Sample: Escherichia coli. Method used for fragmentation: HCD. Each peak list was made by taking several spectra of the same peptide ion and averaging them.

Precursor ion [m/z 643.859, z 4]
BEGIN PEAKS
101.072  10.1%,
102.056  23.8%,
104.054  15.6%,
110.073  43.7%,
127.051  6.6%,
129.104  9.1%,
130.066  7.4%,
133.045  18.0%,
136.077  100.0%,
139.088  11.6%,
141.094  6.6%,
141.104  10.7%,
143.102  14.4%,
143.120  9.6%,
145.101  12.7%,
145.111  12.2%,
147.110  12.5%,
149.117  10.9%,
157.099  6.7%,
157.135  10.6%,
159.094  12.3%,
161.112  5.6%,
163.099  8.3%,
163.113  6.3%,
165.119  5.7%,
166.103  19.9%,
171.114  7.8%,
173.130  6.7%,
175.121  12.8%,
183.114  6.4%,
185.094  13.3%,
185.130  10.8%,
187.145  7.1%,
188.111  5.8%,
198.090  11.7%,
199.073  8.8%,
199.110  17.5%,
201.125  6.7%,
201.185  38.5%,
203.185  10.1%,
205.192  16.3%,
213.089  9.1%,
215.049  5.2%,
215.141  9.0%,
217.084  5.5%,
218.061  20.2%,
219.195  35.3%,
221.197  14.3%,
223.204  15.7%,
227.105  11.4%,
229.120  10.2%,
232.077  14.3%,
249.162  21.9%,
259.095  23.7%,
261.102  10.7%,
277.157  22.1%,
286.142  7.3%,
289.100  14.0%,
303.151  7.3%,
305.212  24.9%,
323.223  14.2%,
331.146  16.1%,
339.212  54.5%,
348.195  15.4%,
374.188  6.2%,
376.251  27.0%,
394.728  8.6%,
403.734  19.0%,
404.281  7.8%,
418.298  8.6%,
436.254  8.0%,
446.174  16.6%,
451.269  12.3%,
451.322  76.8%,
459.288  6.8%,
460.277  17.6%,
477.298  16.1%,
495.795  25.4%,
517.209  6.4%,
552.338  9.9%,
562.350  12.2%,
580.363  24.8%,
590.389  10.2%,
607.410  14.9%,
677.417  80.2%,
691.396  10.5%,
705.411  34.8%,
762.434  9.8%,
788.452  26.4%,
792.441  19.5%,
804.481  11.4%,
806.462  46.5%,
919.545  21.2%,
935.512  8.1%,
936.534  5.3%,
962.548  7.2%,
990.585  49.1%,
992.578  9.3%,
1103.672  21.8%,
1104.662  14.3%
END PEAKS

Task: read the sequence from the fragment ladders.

Precursor record: m/z 643.859 | charge 4+ | neutral mass 2571.407 Da.

y series | from C-terminus | start H2O + H+ (19.018):
y1 451.322: +432.304 = K(+304.21)
y2 580.363: +129.041 = E
y3 677.417: +97.054 = P
y4 792.441: +115.024 = D
y6 962.548: +170.107 = a mass that would fit A + V, or G + L/I
Taking the last y ion from MH+ leaves 1609.87 = a stretch that the mass alone does not identify

Reading the b ions from the N-terminus, with a proton (1.007) as the start:
b1 376.251: +375.244 = A with the terminal +304.21
b2 477.298: +101.047 = T
b3 590.389: +113.091 = L/I
b4 705.411: +115.022 = D
b5 806.462: +101.051 = T
b6 919.545: +113.083 = L/I
b7 990.585: +71.040 = A
b8 1103.672: +113.087 = L/I

Given the precursor mass, the b ion at 1103.672 and the y ion at 962.548 break bonds that are 507.20 apart: a stretch that the mass alone does not identify

Sequence with mass gaps: [iTRAQ8plex]-ATLDTLAL[gap 507.20][gap 170.107]DPEK[iTRAQ8plex]. I and L are not distinguished.

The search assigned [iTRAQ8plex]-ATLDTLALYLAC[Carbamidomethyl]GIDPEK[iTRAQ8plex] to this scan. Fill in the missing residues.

Gap 507.20 -> YLAC[Carbamidomethyl] (507.215)
Gap 170.107 -> GI (170.106)
Peptide mass: 2571.408 Da (calculated).

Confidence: very strong, 99%
Peak labels: 136.08 immonium Y, 677.42 y3, 451.32 y1, 339.21 y3++, 990.59 b7, 806.46 b5, 705.41 b4, 376.25 b1, 788.45 b5-H2O, 305.21 tag ion, 580.36 y2, 102.06 immonium E, 1103.67 b8, 919.55 b6, 792.44 y4, 133.05 immonium C(cam), 446.17 internal C[Carbamidomethyl]GID, 477.30 b2, 331.15 internal C[Carbamidomethyl]GI, 348.20 internal ALY, 1104.66 b8 M+1, 289.10 internal AC[Carbamidomethyl]G, 562.35 y2-H2O, 590.39 b3, 286.14 internal GID, 962.55 y6, 459.29 b2-H2O